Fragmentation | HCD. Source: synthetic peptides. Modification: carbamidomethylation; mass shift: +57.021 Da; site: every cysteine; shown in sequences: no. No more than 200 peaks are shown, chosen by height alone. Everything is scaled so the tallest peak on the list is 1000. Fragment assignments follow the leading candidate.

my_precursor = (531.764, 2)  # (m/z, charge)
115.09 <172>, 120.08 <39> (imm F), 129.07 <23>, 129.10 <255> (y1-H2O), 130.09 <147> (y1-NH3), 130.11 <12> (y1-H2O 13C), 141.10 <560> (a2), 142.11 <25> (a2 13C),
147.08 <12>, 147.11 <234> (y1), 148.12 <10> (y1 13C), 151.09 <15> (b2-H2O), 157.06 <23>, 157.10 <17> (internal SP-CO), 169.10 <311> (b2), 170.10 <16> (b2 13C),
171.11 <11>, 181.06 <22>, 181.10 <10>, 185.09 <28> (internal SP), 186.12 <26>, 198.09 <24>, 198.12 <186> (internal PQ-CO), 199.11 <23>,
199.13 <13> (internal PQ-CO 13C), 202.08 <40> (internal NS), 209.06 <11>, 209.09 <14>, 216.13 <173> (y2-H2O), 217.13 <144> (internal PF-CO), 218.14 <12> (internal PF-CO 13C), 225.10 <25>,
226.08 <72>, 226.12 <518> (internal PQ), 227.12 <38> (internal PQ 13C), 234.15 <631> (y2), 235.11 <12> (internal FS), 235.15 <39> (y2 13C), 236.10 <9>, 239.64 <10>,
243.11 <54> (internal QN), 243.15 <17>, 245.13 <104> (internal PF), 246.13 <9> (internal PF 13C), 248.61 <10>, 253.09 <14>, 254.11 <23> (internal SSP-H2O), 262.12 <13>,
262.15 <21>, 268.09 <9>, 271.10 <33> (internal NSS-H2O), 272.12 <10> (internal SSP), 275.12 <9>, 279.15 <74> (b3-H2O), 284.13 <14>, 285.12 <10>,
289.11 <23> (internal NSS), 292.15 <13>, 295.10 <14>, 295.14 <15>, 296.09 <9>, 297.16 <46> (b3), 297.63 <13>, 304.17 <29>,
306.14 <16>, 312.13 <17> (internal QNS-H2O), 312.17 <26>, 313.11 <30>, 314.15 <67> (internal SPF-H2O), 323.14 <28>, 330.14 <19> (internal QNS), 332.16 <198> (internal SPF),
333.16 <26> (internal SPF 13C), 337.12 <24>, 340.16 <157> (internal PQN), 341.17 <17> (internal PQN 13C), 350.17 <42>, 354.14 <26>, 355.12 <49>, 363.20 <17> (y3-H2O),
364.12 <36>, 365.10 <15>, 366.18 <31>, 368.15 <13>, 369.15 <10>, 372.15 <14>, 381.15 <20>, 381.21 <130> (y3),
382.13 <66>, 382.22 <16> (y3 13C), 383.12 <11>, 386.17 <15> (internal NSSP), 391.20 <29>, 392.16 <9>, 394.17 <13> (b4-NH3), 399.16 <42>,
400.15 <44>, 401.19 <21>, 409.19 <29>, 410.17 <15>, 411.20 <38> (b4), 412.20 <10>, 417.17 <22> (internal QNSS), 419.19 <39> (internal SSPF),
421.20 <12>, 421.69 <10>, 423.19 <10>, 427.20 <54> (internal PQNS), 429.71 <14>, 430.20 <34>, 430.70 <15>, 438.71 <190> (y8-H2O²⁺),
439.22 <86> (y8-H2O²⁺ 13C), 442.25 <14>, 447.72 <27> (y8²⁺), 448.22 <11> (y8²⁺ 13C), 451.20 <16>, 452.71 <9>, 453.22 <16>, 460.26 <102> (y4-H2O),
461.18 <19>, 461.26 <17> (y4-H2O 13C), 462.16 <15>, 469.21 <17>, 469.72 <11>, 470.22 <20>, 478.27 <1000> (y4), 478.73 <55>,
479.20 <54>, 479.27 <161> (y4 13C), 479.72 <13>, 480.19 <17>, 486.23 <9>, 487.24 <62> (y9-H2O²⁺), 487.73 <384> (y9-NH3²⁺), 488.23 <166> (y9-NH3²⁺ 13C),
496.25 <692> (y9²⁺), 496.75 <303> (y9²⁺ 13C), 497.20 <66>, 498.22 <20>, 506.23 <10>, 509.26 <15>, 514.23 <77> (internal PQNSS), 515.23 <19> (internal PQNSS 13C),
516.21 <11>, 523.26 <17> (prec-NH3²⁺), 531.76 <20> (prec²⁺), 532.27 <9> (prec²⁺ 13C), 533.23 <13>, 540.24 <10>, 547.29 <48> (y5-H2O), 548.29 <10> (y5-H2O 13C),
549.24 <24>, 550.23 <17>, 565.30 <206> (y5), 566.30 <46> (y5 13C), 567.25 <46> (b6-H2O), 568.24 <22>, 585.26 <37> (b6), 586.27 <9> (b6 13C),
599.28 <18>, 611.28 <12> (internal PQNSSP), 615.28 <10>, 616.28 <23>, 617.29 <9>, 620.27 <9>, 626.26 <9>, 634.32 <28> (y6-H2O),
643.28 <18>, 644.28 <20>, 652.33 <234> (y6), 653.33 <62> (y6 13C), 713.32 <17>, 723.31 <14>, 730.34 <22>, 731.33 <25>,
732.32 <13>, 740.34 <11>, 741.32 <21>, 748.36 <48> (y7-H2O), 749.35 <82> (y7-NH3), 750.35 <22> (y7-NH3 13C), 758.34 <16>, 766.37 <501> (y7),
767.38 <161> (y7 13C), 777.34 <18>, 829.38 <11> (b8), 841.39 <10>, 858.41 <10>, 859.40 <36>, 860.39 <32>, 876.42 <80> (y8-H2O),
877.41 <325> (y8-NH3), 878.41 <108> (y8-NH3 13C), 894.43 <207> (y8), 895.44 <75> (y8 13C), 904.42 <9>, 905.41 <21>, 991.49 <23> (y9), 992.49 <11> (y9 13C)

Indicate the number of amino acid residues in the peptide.
10 amino acid residues.

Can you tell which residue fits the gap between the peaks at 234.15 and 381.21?
Peak-to-peak difference 147.06; matches phenylalanine (F), residue mass 147.07.

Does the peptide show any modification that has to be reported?
Nope.

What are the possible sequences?
APQNSSPFSK
ID confidence: 0.99
Other possibilities: nothing close

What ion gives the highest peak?
The signal at m/z 478.27 is annotated y4: the last 4 residues (PFSK), charge 1+.

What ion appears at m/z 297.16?
m/z 297.16, ion b3, the first 3 residues (APQ), charge 1+.

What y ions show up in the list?
y1, y2, y3, y4, y5, y6, y7, y8 and y9.

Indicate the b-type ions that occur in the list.
b2, b3, b4, b6 and b8.